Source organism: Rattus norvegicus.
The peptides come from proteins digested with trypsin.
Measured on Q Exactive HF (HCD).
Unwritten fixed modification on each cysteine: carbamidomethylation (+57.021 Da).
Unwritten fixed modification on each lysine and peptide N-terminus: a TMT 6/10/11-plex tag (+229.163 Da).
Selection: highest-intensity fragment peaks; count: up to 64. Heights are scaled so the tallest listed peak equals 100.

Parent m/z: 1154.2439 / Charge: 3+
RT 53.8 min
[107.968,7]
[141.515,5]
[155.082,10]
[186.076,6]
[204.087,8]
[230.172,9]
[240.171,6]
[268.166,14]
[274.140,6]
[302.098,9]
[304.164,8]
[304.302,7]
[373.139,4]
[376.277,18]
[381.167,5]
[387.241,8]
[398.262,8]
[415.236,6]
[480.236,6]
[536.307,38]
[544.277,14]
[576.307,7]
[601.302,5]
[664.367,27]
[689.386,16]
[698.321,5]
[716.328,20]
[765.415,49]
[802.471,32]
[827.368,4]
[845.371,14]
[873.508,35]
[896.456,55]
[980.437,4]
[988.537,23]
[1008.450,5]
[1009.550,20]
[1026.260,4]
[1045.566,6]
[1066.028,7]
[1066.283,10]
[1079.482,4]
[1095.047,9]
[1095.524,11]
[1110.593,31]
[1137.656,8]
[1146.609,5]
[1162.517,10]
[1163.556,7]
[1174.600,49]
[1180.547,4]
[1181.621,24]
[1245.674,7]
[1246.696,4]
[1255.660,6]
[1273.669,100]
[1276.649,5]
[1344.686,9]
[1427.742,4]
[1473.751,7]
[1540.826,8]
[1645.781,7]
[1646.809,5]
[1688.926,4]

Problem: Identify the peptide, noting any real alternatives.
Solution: MNTLLANGEVPGLFEGDEYATLMTQCK, confident, 99%

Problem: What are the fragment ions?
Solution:
m/z 896.456: y5
m/z 765.415: y4
m/z 536.307: y2
m/z 873.508: b6
m/z 802.471: b5
m/z 1110.593: y7
m/z 664.367: y3
m/z 1181.621: y8
m/z 1009.550: y6
m/z 376.277: y1
m/z 689.386: b4
m/z 544.277: int(PGLFE)
m/z 268.166: int(PGL)
m/z 155.082: int(PG)
m/z 230.172: cleaved tag
m/z 1344.686: y9
m/z 302.098: int(EGD)
m/z 1645.781: y12
m/z 1473.751: y10
m/z 576.307: b3
m/z 415.236: int(PGLF)
m/z 1255.660: b10-NH3
m/z 601.302: int(PGLFEG)

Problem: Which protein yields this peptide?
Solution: Cytoplasmic dynein 1 heavy chain 1 (Dync1h1, P38650), residues 3006 to 3032; it is shared, with other genes numbering 1.

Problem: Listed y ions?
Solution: y1, y2, y3, y4, y5, y6, y7, y8, y9, y10 and y12.